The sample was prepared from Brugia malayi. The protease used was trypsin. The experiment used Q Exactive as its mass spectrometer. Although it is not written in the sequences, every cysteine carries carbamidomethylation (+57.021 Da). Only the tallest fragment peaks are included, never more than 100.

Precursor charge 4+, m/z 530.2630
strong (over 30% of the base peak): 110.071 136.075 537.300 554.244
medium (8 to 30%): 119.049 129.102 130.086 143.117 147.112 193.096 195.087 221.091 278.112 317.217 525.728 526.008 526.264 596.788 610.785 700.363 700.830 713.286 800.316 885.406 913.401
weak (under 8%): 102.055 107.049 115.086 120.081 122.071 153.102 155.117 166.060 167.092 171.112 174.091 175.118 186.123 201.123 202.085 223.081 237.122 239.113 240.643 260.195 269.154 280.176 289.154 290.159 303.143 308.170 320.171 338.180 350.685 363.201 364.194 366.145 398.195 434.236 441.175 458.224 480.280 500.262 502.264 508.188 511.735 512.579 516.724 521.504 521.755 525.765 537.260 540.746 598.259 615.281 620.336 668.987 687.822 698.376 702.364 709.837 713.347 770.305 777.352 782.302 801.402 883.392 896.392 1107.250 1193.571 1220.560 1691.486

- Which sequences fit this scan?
  YRYDDSIHGIPTYGYGIK (firm)

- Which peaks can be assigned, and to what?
  110.071: immonium H | 129.102: y1-H2O | 130.086: y1-NH3 | 136.075: immonium Y | 143.117: int. GI-CO | 147.112: y1 | 167.092: int. HG-CO | 171.112: int. GI | 193.096: int. YG-CO | 195.087: int. HG | 201.123: int. SI | 221.091: int. YG | 240.643: y4 2+ | 260.195: y2 | 269.154: y5 2+ | 278.112: int. GYG | 303.143: b2-NH3 | 308.170: int. IHG | 317.217: y3 | 320.171: b2 | 338.180: int. SIH | 350.685: y6 2+ | 441.175: int. YGYG | 480.280: y4 | 516.724: b8-H2O 2+ | 525.728: b8 2+ | 526.008: p-NH3 4+ | 537.300: y5 | 554.244: b9 2+ | 598.259: b4 | 610.785: b10 2+ | 700.363: y6 | 700.830: b12-H2O 2+ | 709.837: b12 2+ | 713.286: b5 | 782.302: b6-H2O | 800.316: b6 | 801.402: y7 | 885.406: a7 | 913.401: b7 | 1220.560: b10

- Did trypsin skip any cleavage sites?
  The chain stayed uncut after R2, which makes 1.

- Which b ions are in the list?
  b2, b4, b5, b6, b7, b8, b9, b10 and b12.